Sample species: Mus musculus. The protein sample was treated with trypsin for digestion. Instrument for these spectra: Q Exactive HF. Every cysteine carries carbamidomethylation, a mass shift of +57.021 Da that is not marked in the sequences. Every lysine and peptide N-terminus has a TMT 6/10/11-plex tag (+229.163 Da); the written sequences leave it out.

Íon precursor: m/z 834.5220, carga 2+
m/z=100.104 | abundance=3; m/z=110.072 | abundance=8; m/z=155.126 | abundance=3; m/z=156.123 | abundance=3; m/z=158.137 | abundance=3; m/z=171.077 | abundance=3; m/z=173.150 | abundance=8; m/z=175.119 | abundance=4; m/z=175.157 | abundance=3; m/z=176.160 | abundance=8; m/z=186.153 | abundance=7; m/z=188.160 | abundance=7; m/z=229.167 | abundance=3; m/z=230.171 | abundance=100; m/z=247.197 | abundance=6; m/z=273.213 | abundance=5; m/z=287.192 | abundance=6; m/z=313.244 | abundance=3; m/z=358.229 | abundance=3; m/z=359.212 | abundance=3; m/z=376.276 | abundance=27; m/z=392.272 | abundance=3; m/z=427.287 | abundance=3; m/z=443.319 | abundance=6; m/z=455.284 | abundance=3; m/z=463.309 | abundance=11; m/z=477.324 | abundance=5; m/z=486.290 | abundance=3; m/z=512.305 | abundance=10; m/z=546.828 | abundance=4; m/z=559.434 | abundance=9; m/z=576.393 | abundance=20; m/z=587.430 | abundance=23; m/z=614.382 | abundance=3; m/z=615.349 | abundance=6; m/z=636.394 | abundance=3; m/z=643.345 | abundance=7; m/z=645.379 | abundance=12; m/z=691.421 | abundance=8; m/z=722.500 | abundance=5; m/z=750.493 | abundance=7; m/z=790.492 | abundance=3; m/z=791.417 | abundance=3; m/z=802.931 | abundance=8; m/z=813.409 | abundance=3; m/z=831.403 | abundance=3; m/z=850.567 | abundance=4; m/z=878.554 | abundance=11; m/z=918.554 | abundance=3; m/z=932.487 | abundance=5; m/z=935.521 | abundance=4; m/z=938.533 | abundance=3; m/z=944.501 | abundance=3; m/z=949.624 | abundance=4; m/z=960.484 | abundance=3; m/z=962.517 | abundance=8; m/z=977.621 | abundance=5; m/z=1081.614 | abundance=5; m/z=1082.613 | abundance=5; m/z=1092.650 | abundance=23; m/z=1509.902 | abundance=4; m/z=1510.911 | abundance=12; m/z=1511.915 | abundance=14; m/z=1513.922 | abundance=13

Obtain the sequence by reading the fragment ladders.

The neutral mass calculated from the precursor m/z 834.5220 and charge 2+ is 1667.029 Da.

In the y series, reading runs from the C-terminus and begins at water plus a proton (19.018):
y1 376.276: +357.258 = K(+229.16)
y2 463.309: +87.033 = S
y3 576.393: +113.084 = L/I
y4 691.421: +115.028 = D
y5 790.492: +99.071 = V
y6 918.554: +128.062 = Q
y7 1081.614: +163.060 = Y
Gap between the last y ion and the whole peptide (MH+): 586.42 = K(+229.16) with the terminal +229.16

Stepping through the b ions from the N-terminus, beginning from a proton (1.007):
b1 587.430: +586.423 = K(+229.16) with the terminal +229.16
b2 750.493: +163.063 = Y
b3 878.554: +128.061 = Q
b4 977.621: +99.067 = V
b5 1092.650: +115.029 = D
(MH+ - H2O) less the final b ion: 557.38 = a stretch that the mass alone does not identify

For the matched peptide, KYQVDLSK, the calculated mass is 1667.023 Da. Telling L from I takes more than these masses.

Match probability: 99%
Fragment ions: 376.276 is y1+, 463.309 is y2+, 576.393 is y3+, 691.421 is y4+, 790.492 is y5+, 918.554 is y6+, 1081.614 is y7+, 587.430 is b1+, 750.493 is b2+, 878.554 is b3+, 977.621 is b4+, 1092.650 is b5+, 546.828 is b5++, 559.434 is a1+, 722.500 is a2+, 949.624 is a4+, 230.171 is whole tag, 1082.613 is y7+ isotope